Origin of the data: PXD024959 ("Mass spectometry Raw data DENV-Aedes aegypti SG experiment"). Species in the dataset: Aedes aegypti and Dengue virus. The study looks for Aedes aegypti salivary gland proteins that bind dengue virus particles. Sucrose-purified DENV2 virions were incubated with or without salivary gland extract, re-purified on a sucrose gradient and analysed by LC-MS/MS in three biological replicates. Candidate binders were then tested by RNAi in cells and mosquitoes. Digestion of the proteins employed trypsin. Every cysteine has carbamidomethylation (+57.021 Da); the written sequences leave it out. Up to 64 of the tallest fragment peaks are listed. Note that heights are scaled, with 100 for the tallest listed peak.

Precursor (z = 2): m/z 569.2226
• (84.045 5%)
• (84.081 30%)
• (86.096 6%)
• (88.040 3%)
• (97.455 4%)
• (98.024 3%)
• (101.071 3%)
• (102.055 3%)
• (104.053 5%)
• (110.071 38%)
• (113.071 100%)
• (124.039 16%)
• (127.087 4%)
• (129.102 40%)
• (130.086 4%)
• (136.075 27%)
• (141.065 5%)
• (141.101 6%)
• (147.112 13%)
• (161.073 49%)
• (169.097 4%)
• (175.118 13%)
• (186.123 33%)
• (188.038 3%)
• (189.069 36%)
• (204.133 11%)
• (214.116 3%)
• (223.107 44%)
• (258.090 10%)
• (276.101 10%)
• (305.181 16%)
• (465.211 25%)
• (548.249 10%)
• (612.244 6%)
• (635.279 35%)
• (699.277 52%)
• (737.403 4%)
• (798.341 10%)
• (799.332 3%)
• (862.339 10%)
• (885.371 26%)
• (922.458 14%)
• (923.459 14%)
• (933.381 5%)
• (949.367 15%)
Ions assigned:
- 699.277: y6+
- 161.073: a2+
- 129.102: y1-H2O+
- 189.069: b2+
- 635.279: y6-CH4SO+
- 186.123: y2-H2O+
- 84.081: Imm-K-NH3
- 136.075: Imm-Y
- 885.371: y8-CH4SO+
- 465.211: y4+
- 305.181: y3+
- 949.367: y8+
- 147.112: y1+
- 204.133: y2+
- 862.339: y7+
- 548.249: y5-CH4SO+
- 798.341: y7-CH4SO+
- 258.090: b3-H2O+
- 276.101: b3+
- 612.244: y5+
- 104.053: Imm-M
- 130.086: y1-NH3+
Top hit: GMSYSM[Oxidation]CTGK
ID confidence: 99%
Calculated mass: 1136.4301 Da
Precursor mass error: +0.5 ppm
Bonds covered: 8 of 9
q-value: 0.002
Measured neutral mass: 1136.431 Da
Stretches of unproven order: G1-M2